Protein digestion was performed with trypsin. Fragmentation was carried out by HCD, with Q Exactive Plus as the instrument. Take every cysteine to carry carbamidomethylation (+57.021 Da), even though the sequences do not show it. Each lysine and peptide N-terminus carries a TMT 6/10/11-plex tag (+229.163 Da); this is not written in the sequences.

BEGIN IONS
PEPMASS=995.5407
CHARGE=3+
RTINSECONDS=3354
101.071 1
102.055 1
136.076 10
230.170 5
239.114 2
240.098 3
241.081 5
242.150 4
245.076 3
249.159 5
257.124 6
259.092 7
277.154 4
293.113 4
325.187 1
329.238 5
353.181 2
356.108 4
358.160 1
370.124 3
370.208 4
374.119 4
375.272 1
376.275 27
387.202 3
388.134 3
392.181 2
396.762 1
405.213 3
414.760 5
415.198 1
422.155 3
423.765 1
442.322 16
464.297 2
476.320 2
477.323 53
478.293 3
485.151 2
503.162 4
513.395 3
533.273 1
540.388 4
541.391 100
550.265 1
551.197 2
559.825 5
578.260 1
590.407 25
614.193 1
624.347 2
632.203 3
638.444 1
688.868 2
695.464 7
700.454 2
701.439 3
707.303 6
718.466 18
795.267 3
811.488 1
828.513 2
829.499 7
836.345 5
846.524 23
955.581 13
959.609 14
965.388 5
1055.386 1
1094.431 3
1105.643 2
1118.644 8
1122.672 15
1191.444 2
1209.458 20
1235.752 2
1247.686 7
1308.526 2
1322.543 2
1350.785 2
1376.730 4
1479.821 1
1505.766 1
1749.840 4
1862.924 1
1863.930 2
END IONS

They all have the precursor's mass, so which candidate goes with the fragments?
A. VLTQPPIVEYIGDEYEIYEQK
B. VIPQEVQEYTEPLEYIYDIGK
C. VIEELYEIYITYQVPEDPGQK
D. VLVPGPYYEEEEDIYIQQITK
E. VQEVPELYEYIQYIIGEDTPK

D, VLVPGPYYEEEEDIYIQQITK. Matched fragment ions of the b and y series: 3 for A, 3 for B, 3 for C, 23 for D and 2 for E.

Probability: 99%
Ion assignments: y1 (376.275), y2 (477.323), y3 (590.407), y4 (718.466), y5 (846.524), y5++ (423.765), y6 (959.609), y7 (1122.672), y8 (1235.752), y9 (1350.785), y10 (1479.821), b1 (329.238), b2 (442.322), b3 (541.391), b4 (638.444), b5 (695.464), b7 (955.581), b8 (1118.644), b9 (1247.686), b10 (1376.730), b11 (1505.766), b13 (1749.840), b14 (1862.924), y4-H2O (700.454), y4-NH3 (701.439), y5-H2O (828.513), y5-NH3 (829.499), y5-H2O++ (414.760), y7-NH3 (1105.643), a3 (513.395), int. EE-H2O (241.081), int. IQ (242.150), int. ED (245.076), int. IY-CO (249.159), int. QQ (257.124), int. EE (259.092), int. IY (277.154), int. YE (293.113), int. EED-H2O (356.108), int. EDI (358.160), int. EEE-H2O (370.124), int. IQQ (370.208), int. EED (374.119), int. EEE (388.134), int. DIY (392.181), int. YIQ (405.213), int. PGPY (415.198), int. YEE (422.155), int. EEED (503.162), int. YIQQ (533.273), int. YEEE (551.197), int. PGPYY (578.260), int. PGPYYE (707.303), Imm-Q (101.071), Imm-E (102.055), Imm-Y (136.076), whole tag (230.170), b14 isotope (1863.930)